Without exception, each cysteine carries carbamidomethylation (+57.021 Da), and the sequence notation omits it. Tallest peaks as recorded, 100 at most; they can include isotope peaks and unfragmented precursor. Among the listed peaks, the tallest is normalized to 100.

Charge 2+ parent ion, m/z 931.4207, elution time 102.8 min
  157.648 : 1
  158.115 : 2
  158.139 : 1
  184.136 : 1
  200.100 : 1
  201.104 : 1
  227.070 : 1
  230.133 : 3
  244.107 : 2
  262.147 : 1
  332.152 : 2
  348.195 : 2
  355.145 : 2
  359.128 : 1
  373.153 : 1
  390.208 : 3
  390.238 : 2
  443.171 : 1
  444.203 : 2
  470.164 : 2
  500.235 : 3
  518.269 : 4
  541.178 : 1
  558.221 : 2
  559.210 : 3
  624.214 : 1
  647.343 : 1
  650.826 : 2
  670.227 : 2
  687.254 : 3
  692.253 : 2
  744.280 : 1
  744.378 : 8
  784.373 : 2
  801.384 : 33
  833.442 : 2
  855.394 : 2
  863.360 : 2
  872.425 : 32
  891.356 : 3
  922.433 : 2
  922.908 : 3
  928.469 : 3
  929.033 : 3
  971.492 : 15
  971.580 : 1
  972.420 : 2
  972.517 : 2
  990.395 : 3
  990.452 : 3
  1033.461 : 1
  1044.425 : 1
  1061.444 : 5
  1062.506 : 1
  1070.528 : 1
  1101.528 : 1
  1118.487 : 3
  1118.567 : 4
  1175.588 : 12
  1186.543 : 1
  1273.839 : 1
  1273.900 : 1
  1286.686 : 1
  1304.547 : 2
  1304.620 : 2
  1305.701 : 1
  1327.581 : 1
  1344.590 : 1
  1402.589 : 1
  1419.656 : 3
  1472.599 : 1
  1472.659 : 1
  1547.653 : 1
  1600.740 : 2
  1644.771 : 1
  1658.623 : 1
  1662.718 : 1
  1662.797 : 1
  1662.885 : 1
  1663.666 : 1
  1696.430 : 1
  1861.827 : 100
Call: AQDQDEGFVAGPEQQSR (99%)
Modifications: none | Calculated monoisotopic mass: 1860.8238 Da | Mass error: +1.6 ppm | Backbone bonds with an ion: 12 of 16 | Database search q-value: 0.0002 | Precursor neutral mass: 1860.827 Da | Residues whose order the peaks leave open: A1-Q2, D3-Q4, P12-E13, S16-R17
Peaks accounted for: precursor (1861.827), y7 (801.384), y8 (872.425), y9 (971.492), y11 (1175.588), y6 (744.378), b10 (1061.444), y4 (518.269), y10 (1118.567), b8 (891.356), y13 (1419.656), y3 (390.208), b6 (687.254), b11 (1118.487), precursor-NH3++ (922.908), b5 (558.221), y7-NH3 (784.373), b9-H2O (972.420), precursor-H2O++ (922.433), b6-NH3 (670.227), y8-NH3 (855.394), y12 (1304.620), a8 (863.360), b7 (744.280), y2 (262.147), b13 (1344.590), b10-NH3 (1044.425), y10-NH3 (1101.528), a10 (1033.461), y15 (1662.718), b14 (1472.659)

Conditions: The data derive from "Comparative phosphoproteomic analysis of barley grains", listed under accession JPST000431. Recorded for this sample: organism: Hordeum vulgare; material: seed embryo; extract: phosphopeptide enrichment (HAMMOC). Protein digestion was performed with trypsin. Source instrument: TripleTOF 5600.